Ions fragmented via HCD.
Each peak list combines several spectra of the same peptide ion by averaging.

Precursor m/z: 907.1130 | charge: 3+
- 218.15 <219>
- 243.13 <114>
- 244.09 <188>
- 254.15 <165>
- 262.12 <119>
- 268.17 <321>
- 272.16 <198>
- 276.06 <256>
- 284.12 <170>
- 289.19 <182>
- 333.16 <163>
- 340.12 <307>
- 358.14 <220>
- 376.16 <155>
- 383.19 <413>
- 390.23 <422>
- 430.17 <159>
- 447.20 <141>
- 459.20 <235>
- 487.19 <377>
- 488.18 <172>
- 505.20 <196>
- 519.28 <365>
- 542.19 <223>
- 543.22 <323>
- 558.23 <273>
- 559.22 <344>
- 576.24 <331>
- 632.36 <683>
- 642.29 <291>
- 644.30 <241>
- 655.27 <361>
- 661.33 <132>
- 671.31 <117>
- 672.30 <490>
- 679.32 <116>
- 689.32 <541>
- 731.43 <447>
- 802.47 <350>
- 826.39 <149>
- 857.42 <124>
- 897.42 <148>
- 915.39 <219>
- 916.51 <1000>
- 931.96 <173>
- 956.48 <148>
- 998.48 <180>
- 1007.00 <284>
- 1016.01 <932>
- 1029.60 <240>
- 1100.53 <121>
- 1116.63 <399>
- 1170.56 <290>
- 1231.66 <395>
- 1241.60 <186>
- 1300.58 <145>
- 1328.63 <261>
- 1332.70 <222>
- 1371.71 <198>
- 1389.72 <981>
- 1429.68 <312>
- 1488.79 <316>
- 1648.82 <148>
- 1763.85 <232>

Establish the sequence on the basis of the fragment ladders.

Precursor (3+) at m/z 907.1130: neutral mass 2718.317 Da.

From a start of water plus a proton (19.018), the y ions read from the C-terminal end:
y2 218.15: +199.13 = a gap that could be A + K
y3 289.19: +71.04 = A
y4 390.23: +101.04 = T
y5 519.28: +129.05 = E
y6 632.36: +113.08 = L/I
y7 731.43: +99.07 = V
y8 802.47: +71.04 = A
y9 916.51: +114.04 = N
y10 1029.60: +113.09 = L/I
y11 1116.63: +87.03 = S
y12 1231.66: +115.03 = D
y13 1332.70: +101.04 = T
y14 1389.72: +57.02 = G
y15 1488.79: +99.07 = V
y ion 1648.82: +160.03 = a gap that could be C + G
y ion 1763.85: +115.03 = tentatively D
How far from the last y ion to MH+? 955.47 = a gap (residues unknown)

b-ion series, N-terminus onward, starting at 1.007 (a proton):
b2 244.09: +243.08 = a gap that could be D + Q, or E + N, or G + W
b3 358.14: +114.05 = N
b4 505.20: +147.06 = F
b5 576.24: +71.04 = A
b6 689.32: +113.08 = L/I
b8 857.42: +168.10 = a gap that could be A + P
b9 956.48: +99.06 = V

So far the sequence reads {243.08}NFAL{168.10}V{115.03}{160.03}VGTDSLNAVLETA{199.13}, with masses in place of the unread parts. Leu and Ile weigh the same, so both are written L.

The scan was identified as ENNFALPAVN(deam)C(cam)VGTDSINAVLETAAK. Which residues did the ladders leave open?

EN weighs 243.086, for the gap of 243.08.
PA weighs 168.090, for the gap of 168.10.
N(deam) weighs 115.027, for the gap of 115.03.
C(cam) weighs 160.031, for the gap of 160.03.
AK weighs 199.132, for the gap of 199.13.
Its calculated mass is 2718.317 Da, and the precursor gives 2718.317.

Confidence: 99%
Peak labels: 218.15 y2 | 243.13 internal LE | 244.09 b2 | 262.12 internal NF | 268.17 internal PAV | 272.16 y3-NH3 | 276.06 internal N(deam)C(cam) | 289.19 y3 | 333.16 internal NFA | 340.12 b3-H2O | 358.14 b3 | 376.16 internal NNF | 383.19 internal PAVN(deam) | 390.23 y4 | 447.20 internal NNFA | 487.19 b4-H2O | 488.18 b4-NH3 | 505.20 b4 | 519.28 y5 | 543.22 internal PAVN(deam)C(cam) | 558.23 b5-H2O | 559.22 b5-NH3 | 576.24 b5 | 632.36 y6 | 642.29 internal PAVN(deam)C(cam)V | 661.33 a6 | 671.31 b6-H2O | 672.30 b6-NH3 | 689.32 b6 | 731.43 y7 | 802.47 y8 | 857.42 b8 | 916.51 y9 | 931.96 y18²⁺ | 956.48 b9 | 1007.00 y20-H2O²⁺ | 1016.01 y20²⁺ | 1029.60 y10 | 1116.63 y11 | 1231.66 y12 | 1332.70 y13 | 1371.71 y14-H2O | 1389.72 y14 | 1488.79 y15 | 1648.82 y16 | 1763.85 y17